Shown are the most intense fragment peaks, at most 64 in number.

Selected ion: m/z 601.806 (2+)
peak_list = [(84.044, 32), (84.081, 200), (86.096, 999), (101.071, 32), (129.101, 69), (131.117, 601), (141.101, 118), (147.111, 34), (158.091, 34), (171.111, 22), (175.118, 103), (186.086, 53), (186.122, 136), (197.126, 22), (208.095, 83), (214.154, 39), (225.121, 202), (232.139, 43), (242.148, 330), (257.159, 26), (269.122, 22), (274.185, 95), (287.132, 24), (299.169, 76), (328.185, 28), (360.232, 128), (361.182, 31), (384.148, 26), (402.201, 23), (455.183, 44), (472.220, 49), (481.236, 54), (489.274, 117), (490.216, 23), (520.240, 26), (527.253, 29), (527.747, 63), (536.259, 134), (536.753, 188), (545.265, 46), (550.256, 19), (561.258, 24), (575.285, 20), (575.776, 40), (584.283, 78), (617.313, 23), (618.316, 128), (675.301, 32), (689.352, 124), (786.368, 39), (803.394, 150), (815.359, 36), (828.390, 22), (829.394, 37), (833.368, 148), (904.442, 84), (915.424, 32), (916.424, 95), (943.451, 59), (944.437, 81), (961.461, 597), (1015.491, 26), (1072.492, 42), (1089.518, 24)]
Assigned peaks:
147.111,y(1)
360.232,y(3)
489.274,y(4)
618.316,y(5)
689.352,y(6)
803.394,y(7)
402.201,y(7)^2+
904.442,y(8)
961.461,y(9)
481.236,y(9)^2+
1089.518,y(10)
545.265,y(10)^2+
242.148,b(2)
299.169,b(3)
129.101,y(1)-H2O
786.368,y(7)-NH3
943.451,y(9)-H2O
944.437,y(9)-NH3
1072.492,y(10)-NH3
536.259,y(10)-H2O^2+
536.753,y(10)-NH3^2+
225.121,b(2)-NH3
520.240,b(10)-NH3^2+
214.154,a(2)
158.091,internal-QG-CO
186.086,internal-QG
269.122,internal-QGT-H2O
287.132,internal-QGT
84.044,imm E-H2O
84.081,imm K-NH3
86.096,imm L/I
101.071,imm Q
Candidates: {"LQGTNAEEGRK": "very high, 99%"}
Elemental formula: C48H83N17O19
Matched intensity: 66%
Bonds covered: 9 of 10
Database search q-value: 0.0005
Source protein: Succinate--CoA ligase [ADP-forming] subunit beta (sucC, A0A0K2G945)

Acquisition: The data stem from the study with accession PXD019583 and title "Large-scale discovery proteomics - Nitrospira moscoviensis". The sample was taken from Nitrospira moscoviensis. Experimental condition: run type: fraction series; strain: M-1; genome: NZ_CP011801.1; material: cells; medium: NOB mineral salts medium with nitrite; setting: membrane bioreactor, steady state; extract: soluble protein fraction, high pH reversed-phase fractionated; fraction: high pH fraction 1. For digestion, trypsin was used. Which instrument? Q Exactive.